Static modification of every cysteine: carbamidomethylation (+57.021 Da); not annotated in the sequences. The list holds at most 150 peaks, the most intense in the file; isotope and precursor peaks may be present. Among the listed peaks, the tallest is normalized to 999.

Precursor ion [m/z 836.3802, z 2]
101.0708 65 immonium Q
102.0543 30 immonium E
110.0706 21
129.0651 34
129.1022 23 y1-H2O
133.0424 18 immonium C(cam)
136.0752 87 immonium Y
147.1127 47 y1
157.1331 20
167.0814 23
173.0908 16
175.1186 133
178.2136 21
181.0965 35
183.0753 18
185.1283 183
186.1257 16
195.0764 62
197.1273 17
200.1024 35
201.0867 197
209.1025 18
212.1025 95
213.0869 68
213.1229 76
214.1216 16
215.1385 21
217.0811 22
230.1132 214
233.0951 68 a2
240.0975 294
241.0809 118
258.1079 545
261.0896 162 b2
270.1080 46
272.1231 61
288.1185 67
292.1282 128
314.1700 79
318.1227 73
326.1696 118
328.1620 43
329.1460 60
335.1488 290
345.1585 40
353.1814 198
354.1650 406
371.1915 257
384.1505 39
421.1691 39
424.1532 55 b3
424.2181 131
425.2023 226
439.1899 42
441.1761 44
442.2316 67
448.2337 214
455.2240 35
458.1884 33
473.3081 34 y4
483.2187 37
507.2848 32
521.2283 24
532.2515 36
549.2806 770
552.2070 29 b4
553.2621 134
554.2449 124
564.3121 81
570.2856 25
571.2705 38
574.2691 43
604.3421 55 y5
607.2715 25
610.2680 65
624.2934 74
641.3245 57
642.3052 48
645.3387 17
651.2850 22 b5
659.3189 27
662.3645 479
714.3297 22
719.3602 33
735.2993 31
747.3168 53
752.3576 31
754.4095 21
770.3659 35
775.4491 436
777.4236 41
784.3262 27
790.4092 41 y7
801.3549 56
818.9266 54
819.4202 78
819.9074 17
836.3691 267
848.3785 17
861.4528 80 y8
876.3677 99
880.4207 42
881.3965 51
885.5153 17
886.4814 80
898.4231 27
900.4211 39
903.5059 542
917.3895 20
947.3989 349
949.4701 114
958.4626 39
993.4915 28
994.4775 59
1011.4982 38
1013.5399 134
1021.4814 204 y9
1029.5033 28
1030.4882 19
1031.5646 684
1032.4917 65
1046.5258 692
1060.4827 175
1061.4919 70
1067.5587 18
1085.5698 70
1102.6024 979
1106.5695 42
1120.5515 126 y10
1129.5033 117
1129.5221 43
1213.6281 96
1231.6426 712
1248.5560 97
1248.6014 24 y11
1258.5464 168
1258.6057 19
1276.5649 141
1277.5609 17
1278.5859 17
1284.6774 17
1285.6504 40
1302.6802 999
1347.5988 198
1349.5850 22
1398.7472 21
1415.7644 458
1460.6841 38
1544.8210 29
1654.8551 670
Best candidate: MEYQVCAADMNVLK [90%]
Mods: only the fixed ones; Molecular formula: C70H114N18O23S3; Monoisotopic mass: 1670.7466 Da; Mass error: -0.5 ppm; Precursor neutral mass: 1670.746 Da; Residues whose order the peaks leave open: M1-E2, A8-D9, N11-L13

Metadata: Proteolysis: trypsin. Source instrument: Orbitrap Fusion Lumos.